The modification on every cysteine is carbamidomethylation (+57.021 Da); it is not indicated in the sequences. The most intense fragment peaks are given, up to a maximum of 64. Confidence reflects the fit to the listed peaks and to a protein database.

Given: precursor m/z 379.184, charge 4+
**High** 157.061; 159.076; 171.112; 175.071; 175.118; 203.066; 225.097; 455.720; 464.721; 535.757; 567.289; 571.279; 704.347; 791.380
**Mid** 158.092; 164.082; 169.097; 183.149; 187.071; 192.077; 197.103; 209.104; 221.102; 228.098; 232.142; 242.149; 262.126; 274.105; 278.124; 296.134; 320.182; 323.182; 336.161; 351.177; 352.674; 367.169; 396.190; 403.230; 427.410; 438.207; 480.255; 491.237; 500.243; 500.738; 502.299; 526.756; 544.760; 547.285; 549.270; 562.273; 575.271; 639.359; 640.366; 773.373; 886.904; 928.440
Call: SDAVAAAHSHSTFGR (0.99)
Mods: none
Calculated mass: 1512.7070 Da
Intensity explained: 74%
Cleavages seen: 12 of 14
Taxon: Cupriavidus metallidurans
Precursor neutral mass: 1512.707 Da
Annotation:
175.118,y1
232.142,y2
480.255,y4
567.289,y5
704.347,y6
352.674,y6^2
791.380,y7
396.190,y7^2
928.440,y8
464.721,y8^2
500.243,y9^2
535.757,y10^2
571.279,y11^2
203.066,b2
274.105,b3
158.092,y1-NH3
549.270,y5-H2O
773.373,y7-H2O
455.720,y8-H2O^2
491.237,y9-H2O^2
526.756,y10-H2O^2
562.273,y11-H2O^2
175.071,a2
159.076,int(DA-CO)
171.112,int(AV)
187.071,int(DA)
197.103,int(HS-CO)
209.104,int(AH)
225.097,int(HS)
242.149,int(AVA)
278.124,int(AHS-H2O)
296.134,int(AHS)
351.177,int(AAAH)

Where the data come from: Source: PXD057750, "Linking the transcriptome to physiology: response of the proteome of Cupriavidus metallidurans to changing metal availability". This one is from Cupriavidus metallidurans CH34. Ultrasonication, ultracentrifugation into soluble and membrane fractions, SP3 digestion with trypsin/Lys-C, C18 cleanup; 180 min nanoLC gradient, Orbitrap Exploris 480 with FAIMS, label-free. Cleavage enzyme: trypsin. The fragmentation method was HCD, and the measurements were made on Orbitrap Exploris 480.